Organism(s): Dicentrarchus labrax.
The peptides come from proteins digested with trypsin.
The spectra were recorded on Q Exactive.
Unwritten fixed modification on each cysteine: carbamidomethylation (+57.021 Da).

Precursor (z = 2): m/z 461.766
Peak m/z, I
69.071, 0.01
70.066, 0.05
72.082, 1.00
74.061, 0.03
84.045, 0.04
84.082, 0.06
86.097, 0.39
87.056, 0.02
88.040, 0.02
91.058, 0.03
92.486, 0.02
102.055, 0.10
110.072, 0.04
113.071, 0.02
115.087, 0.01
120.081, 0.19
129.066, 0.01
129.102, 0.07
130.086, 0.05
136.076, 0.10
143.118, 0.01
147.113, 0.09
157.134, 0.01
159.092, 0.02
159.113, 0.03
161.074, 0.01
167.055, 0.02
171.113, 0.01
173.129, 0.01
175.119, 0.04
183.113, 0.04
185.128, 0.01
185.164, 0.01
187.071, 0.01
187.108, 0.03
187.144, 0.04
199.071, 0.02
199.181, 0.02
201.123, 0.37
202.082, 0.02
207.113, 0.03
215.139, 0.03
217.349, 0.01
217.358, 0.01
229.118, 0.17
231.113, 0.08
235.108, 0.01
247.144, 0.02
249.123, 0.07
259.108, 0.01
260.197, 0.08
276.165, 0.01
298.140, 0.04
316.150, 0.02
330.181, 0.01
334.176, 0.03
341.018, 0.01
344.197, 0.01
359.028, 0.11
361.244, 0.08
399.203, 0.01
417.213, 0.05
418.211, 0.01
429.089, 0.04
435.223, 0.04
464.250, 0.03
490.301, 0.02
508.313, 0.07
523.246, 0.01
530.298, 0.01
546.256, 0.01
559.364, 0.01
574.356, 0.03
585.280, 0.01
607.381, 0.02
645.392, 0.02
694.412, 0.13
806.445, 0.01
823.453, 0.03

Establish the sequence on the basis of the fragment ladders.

Neutral mass 921.517 Da (precursor m/z 461.766, 2+).

Stepping through the y ions from the C-terminus, beginning from water plus a proton (19.018):
y1 147.113: +128.095 = K
y2 260.197: +113.084 = L/I
y3 361.244: +101.047 = T
y4 508.313: +147.069 = F
y5 607.381: +99.068 = V
y6 694.412: +87.031 = S
y7 823.453: +129.041 = E
MH+ minus the last y ion: 99.07 = V

For the b series, read from the N-terminus and start from a proton (1.007):
b2 229.118: +228.111 = a gap (could be D + L/I, or E + V, or M + P, in either order)
b3 316.150: +87.032 = S

Answer: the peptide is VESVFTLK, with calculated mass 921.517 Da. These steps cannot tell L from I.

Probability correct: 99%
Peak assignments: 72.082 imm. V; 86.097 imm. L/I; 201.123 a2; 120.081 imm. F; 229.118 b2; 694.412 y6; 102.055 imm. E; 147.113 y1; 231.113 int. FT-H2O; 361.244 y3; 260.197 y2; 249.123 int. FT; 508.313 y4; 129.102 y1-H2O; 84.082 imm. K-NH3; 130.086 y1-NH3; 187.144 int. TL-CO; 298.140 b3-H2O; 435.223 int. SVFT; 84.045 imm. E-H2O; 334.176 int. SVF; 74.061 imm. T; 159.113 int. SV-CO; 215.139 int. TL; 823.453 y7; 187.108 int. SV; 607.381 y5; 247.144 int. VF; 490.301 y4-H2O; 316.150 b3